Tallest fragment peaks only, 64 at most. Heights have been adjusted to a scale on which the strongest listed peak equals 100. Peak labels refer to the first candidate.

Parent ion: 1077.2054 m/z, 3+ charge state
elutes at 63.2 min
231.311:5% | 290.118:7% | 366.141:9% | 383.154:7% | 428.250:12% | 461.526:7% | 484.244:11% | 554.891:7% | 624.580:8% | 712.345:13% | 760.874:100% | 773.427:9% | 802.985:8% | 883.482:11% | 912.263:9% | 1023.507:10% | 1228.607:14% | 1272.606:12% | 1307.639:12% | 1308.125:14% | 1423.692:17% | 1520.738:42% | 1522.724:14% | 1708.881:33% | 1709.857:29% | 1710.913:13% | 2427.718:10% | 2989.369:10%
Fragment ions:
m/z 1423.692: y13
m/z 712.345: y13^2+
m/z 1520.738: y14 +P
m/z 760.874: y14^2+
m/z 1228.607: y23^2+
m/z 1307.639: y25^2+ +AS
m/z 1708.881: b17
m/z 484.244: b5-H2O
Candidates, best first:
* SVVESIASPAAPNKEDIPPSAENANSTTLYR picked at isotope +1 (confidence 40%)
* SVVESIASPAAPN[Deamidated]KEDIPPSAENANSTTLYR (confidence 10%)
Neutral mass: 3228.594 Da (M+1 peak)

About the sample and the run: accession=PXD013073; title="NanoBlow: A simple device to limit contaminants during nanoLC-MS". The sample was sourced from Mus musculus. The sample: material: brain tryptic digest; dose: 100 ng peptide injected. Digestion enzyme: trypsin. MS2 spectra: HCD, acquired on Q Exactive.